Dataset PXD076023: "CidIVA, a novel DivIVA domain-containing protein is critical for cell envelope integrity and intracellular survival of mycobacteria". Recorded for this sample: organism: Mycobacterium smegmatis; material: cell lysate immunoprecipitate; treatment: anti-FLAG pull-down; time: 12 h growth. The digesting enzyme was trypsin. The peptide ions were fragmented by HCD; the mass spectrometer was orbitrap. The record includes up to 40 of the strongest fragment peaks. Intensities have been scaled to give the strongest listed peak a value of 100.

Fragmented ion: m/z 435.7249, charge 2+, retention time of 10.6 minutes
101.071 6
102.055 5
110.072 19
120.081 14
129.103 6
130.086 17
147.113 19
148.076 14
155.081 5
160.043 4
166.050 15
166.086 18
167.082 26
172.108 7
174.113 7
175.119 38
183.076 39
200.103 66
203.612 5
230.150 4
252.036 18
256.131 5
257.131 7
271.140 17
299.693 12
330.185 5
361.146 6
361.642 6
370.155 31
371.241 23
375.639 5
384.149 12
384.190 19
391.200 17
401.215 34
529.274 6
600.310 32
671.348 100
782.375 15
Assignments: 175.119: y1 +R | 401.215: y3 +PE | 529.274: y4 +Q | 600.310: y5 +A | 671.348: y6 +A | 200.103: b2 +AQ | 271.140: b3 +A | 384.190: y3-NH3 | 782.375: y7-NH3 | 391.200: y7-H2O++ | 183.076: b2-NH3 | 172.108: a2 | 101.071: Q immonium | 102.055: E immonium
Rank 1: AQAAQPER
Conf.: 99%
Modifications: none
Elemental formula: C35H59N13O13
Explained intensity: 57%
Bonds covered: 5 of 7
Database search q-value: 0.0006
Precursor neutral mass: 869.435 Da
Order taken from the database: A1-Q2, P6-E7